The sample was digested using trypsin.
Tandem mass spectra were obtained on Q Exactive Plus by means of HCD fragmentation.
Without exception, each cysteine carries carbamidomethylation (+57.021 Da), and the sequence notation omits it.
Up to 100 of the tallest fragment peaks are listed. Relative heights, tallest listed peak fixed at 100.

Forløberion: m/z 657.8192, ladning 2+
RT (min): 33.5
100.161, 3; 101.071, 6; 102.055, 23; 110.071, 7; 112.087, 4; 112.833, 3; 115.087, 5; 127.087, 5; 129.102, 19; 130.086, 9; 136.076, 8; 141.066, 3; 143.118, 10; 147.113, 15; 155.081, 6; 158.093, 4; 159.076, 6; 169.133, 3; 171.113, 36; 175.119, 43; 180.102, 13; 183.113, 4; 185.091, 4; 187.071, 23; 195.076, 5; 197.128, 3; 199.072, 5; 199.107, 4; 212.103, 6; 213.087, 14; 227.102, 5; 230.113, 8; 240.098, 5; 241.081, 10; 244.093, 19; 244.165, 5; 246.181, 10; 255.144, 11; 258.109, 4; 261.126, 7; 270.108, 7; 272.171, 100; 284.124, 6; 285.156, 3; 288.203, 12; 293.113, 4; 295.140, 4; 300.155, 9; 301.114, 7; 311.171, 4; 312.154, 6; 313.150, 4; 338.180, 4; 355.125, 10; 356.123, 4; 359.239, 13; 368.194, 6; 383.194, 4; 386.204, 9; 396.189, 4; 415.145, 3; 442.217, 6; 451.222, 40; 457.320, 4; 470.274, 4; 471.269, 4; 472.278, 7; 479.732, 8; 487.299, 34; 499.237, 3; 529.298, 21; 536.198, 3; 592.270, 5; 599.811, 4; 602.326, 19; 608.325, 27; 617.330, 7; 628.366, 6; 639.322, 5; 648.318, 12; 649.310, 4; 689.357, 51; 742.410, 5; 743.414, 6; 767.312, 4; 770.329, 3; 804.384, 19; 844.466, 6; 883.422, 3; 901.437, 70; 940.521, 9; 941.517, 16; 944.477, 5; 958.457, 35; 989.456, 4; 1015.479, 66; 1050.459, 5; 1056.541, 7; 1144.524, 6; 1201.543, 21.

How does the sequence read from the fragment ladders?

The neutral mass of the precursor (m/z 657.8192, 2+) is 1313.624 Da.

The y ladder begins at 19.018 (water plus a proton) and is read from the C-terminus:
y1 175.119: +156.101 = R
y2 288.203: +113.084 = L/I
y3 359.239: +71.036 = A
y4 487.299: +128.060 = Q
y5 602.326: +115.027 = D
y6 689.357: +87.031 = S
y7 804.384: +115.027 = D
y8 901.437: +97.053 = P
y9 958.457: +57.020 = G
y10 1015.479: +57.022 = G
y11 1144.524: +129.045 = E
y12 1201.543: +57.019 = G
Whole peptide (MH+) minus the last y ion: 113.09 = L/I

b ions, from the N-terminus, starting at a proton (1.007):
b2 171.113: +170.106 = a gap that could be A + V, or G + L/I
b3 300.155: +129.042 = E

The assignment is LGEGGPDSDQAIR, and calculation gives its mass as 1313.621 Da. Caveat: nothing in these steps tells L from I.

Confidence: 99%
Matched peaks:
  175.119 y(1)
  288.203 y(2)
  359.239 y(3)
  487.299 y(4)
  602.326 y(5)
  689.357 y(6)
  804.384 y(7)
  901.437 y(8)
  451.222 y(8)(2+)
  958.457 y(9)
  479.732 y(9)(2+)
  1015.479 y(10)
  1144.524 y(11)
  1201.543 y(12)
  171.113 b(2)
  300.155 b(3)
  158.093 y(1)-NH3
  470.274 y(4)-NH3
  883.422 y(8)-H2O
  442.217 y(8)-H2O(2+)
  499.237 y(10)-H2O(2+)
  592.270 y(12)-H2O(2+)
  396.189 b(5)-H2O
  143.118 a(2)
  649.310 precursor-NH3(2+)
  127.087 int. GP-CO
  155.081 int. GP
  159.076 int. GE-CO
  185.091 int. PD-CO
  187.071 int. GE
  212.103 int. GGP
  213.087 int. PD
  244.093 int. DQ
  270.108 int. GPD
  301.114 int. GEGG
  415.145 int. PDSD
  101.071 immonium Q
  102.055 immonium E
  112.087 immonium R-NH3